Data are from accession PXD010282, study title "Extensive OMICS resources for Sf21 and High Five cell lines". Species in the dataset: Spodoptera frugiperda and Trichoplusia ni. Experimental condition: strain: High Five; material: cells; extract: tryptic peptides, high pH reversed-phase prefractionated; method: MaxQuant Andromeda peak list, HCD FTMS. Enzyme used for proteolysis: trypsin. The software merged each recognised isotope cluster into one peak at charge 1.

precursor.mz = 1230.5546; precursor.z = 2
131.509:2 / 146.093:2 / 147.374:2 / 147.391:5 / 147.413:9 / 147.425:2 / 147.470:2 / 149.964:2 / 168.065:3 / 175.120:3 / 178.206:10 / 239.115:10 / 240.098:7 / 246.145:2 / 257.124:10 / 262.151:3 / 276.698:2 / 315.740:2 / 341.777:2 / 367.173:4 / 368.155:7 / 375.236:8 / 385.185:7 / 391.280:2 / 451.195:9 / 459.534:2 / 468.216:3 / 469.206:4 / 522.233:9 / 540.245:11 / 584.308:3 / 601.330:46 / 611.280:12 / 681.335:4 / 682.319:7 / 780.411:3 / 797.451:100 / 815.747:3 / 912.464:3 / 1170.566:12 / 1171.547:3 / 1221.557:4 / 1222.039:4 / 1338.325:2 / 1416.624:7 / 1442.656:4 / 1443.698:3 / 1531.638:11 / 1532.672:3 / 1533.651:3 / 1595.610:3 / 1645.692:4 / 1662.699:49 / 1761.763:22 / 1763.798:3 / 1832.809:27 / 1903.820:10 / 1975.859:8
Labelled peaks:
175.120 y(1) +R
262.151 y(2) +S
375.236 y(3) +I
601.330 y(5) +PE
797.451 y(7) +PV
1170.566 y(10) +EED
1416.624 y(12) +MD
1531.638 y(13) +D
1662.699 y(14) +M
1761.763 y(15) +V
1832.809 y(16) +A
1903.820 y(17) +A
257.124 b(2) +QQ
385.185 b(3) +Q
584.308 y(5)-NH3
1645.692 y(14)-NH3
239.115 b(2)-H2O
240.098 b(2)-NH3
367.173 b(3)-H2O
368.155 b(3)-NH3
468.216 b(4)-H2O
469.206 b(4)-NH3
540.245 b(5)-NH3
611.280 b(6)-NH3
681.335 b(7)-H2O
682.319 b(7)-NH3
780.411 b(8)-H2O
1221.557 precursor-H2O++
1222.039 precursor-NH3++
Top hit: QQQTAAAVMDMDEEDPVPEISR
Estimated confidence: 0.99
Calculated mass: 2459.0945 Da
Error: +0.1 ppm
Explained intensity: 79%
Order not fixed by the main ion series: T4-A5, M11-D12, E13-D15, P16-V17, P18-E19